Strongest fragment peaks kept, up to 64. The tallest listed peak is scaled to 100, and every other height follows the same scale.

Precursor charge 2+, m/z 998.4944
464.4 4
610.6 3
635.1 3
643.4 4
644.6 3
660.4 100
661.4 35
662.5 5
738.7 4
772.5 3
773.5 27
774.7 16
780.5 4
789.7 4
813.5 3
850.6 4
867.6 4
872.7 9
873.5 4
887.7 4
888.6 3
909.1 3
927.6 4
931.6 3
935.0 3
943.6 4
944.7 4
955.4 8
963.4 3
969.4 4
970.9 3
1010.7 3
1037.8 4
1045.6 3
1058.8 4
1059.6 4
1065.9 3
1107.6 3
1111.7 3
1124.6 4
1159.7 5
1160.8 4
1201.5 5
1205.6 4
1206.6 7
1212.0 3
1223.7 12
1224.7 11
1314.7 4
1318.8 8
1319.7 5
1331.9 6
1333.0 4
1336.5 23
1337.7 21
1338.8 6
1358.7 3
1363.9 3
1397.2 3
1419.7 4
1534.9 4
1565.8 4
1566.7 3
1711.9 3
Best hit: IWMFSGDTDAVIPVTSTR
Match confidence: secure
Chemical formula: C89H138N22O28S; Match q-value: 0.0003; Order not shown by the fragments: I1-M3, F4-S5, G6-D7, P13-V14, T15-R18
Identified fragments: 464.4 -> y4, 643.4 -> y6-NH3, 660.4 -> y6, 661.4 -> y6+i, 773.5 -> y7, 872.7 -> y8, 873.5 -> y8+i, 943.6 -> y9, 1058.8 -> y10, 1124.6 -> b10, 1159.7 -> y11, 1160.8 -> y11+i, 1205.6 -> b11-H2O, 1223.7 -> b11, 1224.7 -> b11+i, 1314.7 -> y13-NH3, 1318.8 -> b12-H2O, 1319.7 -> b12-H2O+i, 1331.9 -> y13, 1333.0 -> y13+i, 1336.5 -> b12, 1337.7 -> b12+i, 1565.8 -> y15, 1566.7 -> y15+i

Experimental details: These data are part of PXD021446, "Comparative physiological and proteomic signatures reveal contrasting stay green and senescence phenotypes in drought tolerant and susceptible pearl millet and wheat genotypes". Species in the dataset: Triticum aestivum and [Pennisetum] glaucum subsp. monodii. Experimental condition: extract: total protein, SDS-PAGE pre-fractionated, in-gel tryptic digest. Protease: trypsin. Fragmentation was carried out by CID, with LTQ Orbitrap Elite as the instrument. Fragment tolerance: 0.5 m/z.